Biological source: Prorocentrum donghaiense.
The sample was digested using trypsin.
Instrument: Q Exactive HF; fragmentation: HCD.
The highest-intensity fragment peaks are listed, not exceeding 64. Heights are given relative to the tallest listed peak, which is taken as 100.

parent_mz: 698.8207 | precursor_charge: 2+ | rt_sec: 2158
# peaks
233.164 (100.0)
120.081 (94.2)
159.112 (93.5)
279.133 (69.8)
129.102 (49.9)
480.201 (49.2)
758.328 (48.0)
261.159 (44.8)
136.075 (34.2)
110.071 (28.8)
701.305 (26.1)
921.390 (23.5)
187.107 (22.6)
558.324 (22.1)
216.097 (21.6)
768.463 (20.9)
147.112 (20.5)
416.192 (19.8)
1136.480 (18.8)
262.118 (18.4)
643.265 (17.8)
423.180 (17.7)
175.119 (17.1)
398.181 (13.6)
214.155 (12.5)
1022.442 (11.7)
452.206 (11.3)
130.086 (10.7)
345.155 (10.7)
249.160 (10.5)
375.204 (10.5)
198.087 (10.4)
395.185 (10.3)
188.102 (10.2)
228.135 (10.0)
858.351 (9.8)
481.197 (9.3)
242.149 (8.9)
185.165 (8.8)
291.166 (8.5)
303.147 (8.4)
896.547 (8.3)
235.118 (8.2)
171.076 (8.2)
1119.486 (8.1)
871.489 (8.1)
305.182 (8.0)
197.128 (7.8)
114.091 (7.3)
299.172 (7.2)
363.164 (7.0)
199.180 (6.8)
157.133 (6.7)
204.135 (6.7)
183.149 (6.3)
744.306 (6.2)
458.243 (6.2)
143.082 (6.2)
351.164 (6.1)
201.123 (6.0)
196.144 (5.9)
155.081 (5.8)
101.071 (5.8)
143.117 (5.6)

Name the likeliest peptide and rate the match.
1. IFNTYGPGMHPY (99%)

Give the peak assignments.
233.164 a2; 120.081 imm F; 279.133 y2; 758.328 y7; 261.159 b2; 136.075 imm Y; 110.071 imm H; 701.305 y6; 921.390 y8; 216.097 int(NT); 416.192 y3; 1136.480 y10; 262.118 int(FN); 423.180 int(PGMH); 398.181 y3-H2O; 1022.442 y9; 345.155 int(FNT-H2O); 375.204 b3; 198.087 int(NT-H2O); 188.102 int(NT-CO); 235.118 int(HP); 363.164 int(FNT); 458.243 b4-H2O; 155.081 int(GP)

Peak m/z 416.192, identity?
The peak at m/z 416.192 is y3: the last 3 residues (HPY), charge 1+.

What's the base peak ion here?
Peak at m/z 233.164, assigned a2: the first 2 residues (IF), charge 1+, minus CO.

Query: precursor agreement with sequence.
With a calculated m/z of 698.8214, the error comes to -0.9 ppm.

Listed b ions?
b2 and b3.